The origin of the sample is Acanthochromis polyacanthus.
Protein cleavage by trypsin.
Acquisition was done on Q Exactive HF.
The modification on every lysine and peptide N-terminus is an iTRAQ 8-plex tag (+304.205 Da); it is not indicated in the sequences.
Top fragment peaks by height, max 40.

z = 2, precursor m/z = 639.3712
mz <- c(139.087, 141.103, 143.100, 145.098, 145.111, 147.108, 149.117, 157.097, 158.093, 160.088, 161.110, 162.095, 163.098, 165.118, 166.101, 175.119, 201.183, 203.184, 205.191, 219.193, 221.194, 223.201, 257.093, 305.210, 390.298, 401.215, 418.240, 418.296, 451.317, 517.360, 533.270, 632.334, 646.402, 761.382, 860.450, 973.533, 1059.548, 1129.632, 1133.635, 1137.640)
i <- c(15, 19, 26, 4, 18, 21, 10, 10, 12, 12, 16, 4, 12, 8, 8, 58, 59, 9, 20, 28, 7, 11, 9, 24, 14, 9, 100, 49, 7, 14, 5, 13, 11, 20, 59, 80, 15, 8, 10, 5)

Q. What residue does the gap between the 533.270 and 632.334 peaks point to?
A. Delta = 99.064; match: valine (V) (residue mass 99.068).

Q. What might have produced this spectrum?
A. IVEVDSGVR (0.99)

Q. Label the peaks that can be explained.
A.
- y4, 418.240
- y8, 860.450
- y1, 175.119
- b1, 418.296
- tag ion, 305.210
- y7, 761.382
- a1, 390.298
- b2, 517.360
- y6, 632.334
- y1-NH3, 158.093
- b3, 646.402
- int. GV, 157.097
- y4-NH3, 401.215
- y5, 533.270

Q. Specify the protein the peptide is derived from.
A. Lamin B2 (A0A3Q1FU67), residues 226 to 234.

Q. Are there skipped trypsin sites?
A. None present.

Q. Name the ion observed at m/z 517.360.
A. That peak, m/z 517.360, is b2: the first 2 residues (IV), charge 1+.